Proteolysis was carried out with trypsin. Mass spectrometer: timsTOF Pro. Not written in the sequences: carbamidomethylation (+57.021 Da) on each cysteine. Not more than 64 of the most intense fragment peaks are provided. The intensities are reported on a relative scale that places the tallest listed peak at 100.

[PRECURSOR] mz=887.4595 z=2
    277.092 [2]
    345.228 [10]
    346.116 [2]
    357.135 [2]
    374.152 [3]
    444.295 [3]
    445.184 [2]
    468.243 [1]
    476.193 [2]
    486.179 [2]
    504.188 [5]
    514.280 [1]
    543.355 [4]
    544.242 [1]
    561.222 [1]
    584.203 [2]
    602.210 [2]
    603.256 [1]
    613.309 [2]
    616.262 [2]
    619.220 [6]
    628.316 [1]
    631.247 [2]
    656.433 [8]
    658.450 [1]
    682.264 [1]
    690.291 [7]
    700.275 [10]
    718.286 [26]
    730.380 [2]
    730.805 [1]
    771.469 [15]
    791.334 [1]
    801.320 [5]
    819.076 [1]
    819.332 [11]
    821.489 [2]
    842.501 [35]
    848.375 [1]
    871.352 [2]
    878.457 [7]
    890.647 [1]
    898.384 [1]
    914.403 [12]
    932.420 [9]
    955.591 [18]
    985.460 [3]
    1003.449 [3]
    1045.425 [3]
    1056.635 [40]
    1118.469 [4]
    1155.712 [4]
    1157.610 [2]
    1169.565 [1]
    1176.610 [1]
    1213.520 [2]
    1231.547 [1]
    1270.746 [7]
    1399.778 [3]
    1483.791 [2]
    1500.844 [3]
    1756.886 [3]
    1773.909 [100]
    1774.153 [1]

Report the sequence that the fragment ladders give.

The precursor's neutral mass is 1772.904 Da, given m/z 887.4595 and charge 2+.

Reading the y ions from the C-terminus, with water plus a proton (19.018) as the start:
y ion 345.228: +326.210 = a gap, not read here
y ion 444.295: +99.067 = V
y ion 543.355: +99.060 = V
y ion 656.433: +113.078 = L/I
y ion 771.469: +115.036 = D
y ion 842.501: +71.032 = A
y ion 955.591: +113.090 = L/I
y ion 1056.635: +101.044 = T
y ion 1155.712: +99.077 = V
y ion 1270.746: +115.034 = D
y ion 1399.778: +129.032 = E
y ion 1500.844: +101.066 = T
Final y -> MH+: 273.07 = a gap, not read here

We read the b series from the N-terminus, starting from a proton (1.007):
b ion 504.188: +503.181 = a gap, not read here
b ion 619.220: +115.032 = D
b ion 718.286: +99.066 = V
b ion 819.332: +101.046 = T
b ion 932.420: +113.088 = L/I
b ion 1003.449: +71.029 = A
b ion 1118.469: +115.020 = D
b ion 1231.547: +113.078 = L/I

Partial sequence: <gap 273.07>TEDVTLADLVV<gap 326.210>. Mass does not tell L from I, so L stands for either.

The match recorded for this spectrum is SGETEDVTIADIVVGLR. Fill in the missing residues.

SGE accounts for the 273.07 gap (calc. 273.096).
GLR accounts for the 326.210 gap (calc. 326.207).
Whole peptide: calculated 1772.916 Da, measured 1772.904.

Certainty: secure
Identified fragments: 345.228: y3, 444.295: y4, 543.355: y5, 656.433: y6, 771.469: y7, 842.501: y8, 955.591: y9, 1056.635: y10, 1155.712: y11, 1270.746: y12, 1399.778: y13, 1500.844: y14, 504.188: b5, 619.220: b6, 718.286: b7, 819.332: b8, 932.420: b9, 1003.449: b10, 1118.469: b11, 1231.547: b12, 1483.791: y14-NH3, 357.135: b4-H2O, 486.179: b5-H2O, 700.275: b7-H2O, 801.320: b8-H2O, 914.403: b9-H2O, 985.460: b10-H2O, 476.193: a5, 690.291: a7, 791.334: a8, 878.457: precursor-H2O 2+, 1773.909: precursor